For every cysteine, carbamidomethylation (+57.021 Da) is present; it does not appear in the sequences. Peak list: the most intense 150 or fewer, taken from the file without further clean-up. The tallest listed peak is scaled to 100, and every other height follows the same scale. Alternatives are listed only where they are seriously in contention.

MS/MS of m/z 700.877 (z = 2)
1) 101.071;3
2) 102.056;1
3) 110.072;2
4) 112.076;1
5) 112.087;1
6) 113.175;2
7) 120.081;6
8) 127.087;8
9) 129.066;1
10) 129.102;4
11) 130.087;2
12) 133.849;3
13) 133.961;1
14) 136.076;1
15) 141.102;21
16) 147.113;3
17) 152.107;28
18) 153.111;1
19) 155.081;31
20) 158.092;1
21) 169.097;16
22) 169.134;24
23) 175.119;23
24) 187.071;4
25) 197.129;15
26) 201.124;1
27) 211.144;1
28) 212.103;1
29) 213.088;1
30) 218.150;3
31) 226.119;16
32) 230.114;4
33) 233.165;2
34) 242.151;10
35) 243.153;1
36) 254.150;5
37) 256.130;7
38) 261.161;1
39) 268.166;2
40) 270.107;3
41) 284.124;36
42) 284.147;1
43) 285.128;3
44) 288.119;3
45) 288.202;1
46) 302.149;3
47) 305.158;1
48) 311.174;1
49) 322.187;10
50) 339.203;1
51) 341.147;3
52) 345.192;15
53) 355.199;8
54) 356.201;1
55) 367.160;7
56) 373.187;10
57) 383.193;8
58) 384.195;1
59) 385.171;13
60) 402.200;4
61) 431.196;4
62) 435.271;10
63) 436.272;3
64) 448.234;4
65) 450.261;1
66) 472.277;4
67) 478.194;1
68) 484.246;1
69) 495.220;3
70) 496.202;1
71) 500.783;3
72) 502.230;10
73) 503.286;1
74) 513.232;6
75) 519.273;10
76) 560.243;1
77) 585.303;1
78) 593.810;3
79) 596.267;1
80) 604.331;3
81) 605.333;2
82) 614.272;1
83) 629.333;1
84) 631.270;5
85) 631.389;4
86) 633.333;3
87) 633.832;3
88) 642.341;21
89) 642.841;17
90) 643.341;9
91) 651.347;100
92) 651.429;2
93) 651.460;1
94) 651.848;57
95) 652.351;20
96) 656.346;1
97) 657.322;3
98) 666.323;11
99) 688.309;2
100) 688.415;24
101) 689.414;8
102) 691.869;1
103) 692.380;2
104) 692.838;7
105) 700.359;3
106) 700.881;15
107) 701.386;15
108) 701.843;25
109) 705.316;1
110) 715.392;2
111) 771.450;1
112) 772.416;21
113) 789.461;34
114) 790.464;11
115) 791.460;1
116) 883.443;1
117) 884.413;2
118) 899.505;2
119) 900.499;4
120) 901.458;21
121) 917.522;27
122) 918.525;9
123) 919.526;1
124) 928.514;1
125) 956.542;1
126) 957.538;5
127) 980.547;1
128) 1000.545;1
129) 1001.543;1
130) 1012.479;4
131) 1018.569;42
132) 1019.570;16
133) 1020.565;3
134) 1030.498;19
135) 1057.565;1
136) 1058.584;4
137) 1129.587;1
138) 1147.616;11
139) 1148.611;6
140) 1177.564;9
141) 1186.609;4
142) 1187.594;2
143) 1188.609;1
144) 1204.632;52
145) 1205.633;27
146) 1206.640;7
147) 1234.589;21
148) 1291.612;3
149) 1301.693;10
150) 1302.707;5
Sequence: VPGETQTGK(+68.03)LFR
Certainty: 0.99
Mods: crotonylation on K9
Bonds covered: 11 of 11
Precursor neutral mass: 1399.739 Da
Order not shown by the fragments: none
Assigned peaks:
  175.12 y1
  322.19 y2
  435.27 y3
  631.39 y4
  688.42 y5
  789.46 y6
  917.52 y7
  1018.57 y8
  1147.62 y9
  1204.63 y10
  1301.69 y11
  651.35 y11++
  197.13 b2
  254.15 b3
  383.19 b4
  158.09 y1-NH3
  305.16 y2-NH3
  771.45 y6-H2O
  899.51 y7-H2O
  900.50 y7-NH3
  450.26 y7-H2O++
  500.78 y8-H2O++
  593.81 y10-H2O++
  642.34 y11-H2O++
  169.13 a2
  355.20 a4
  691.87 precursor-H2O++
  700.88 precursor++
  127.09 int. PG-CO
  155.08 int. PG
  187.07 int. GE
  212.10 int. TQ-H2O
  230.11 int. TQ
  233.17 int. LF-CO
  261.16 int. LF
  270.11 int. GET-H2O
  284.12 int. PGE
  288.12 int. GET
  385.17 int. PGET
  513.23 int. PGETQ
  101.07 imm. Q
  102.06 imm. E
  112.09 imm. R-NH3
  120.08 imm. F
  285.13 int. PGE M+1
  356.20 a4 M+1
  384.20 b4 M+1
  436.27 y3 M+1
  642.84 y11-H2O++ M+1
  643.34 y11-H2O++ M+2
  651.85 y11++ M+1
  652.35 y11++ M+2
  689.41 y5 M+1
  701.39 precursor++ M+1
  790.46 y6 M+1
  791.46 y6 M+2
  918.53 y7 M+1
  919.53 y7 M+2
  1019.57 y8 M+1
  1020.57 y8 M+2
  1148.61 y9 M+1
  1205.63 y10 M+1
  1206.64 y10 M+2
  1302.71 y11 M+1

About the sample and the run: The sample was prepared from Escherichia coli. Experimental condition: material: whole-cell protein; genotype: wild type; extract: crotonyl-lysine peptide enrichment. The protease used was trypsin. Measured on Q Exactive (HCD).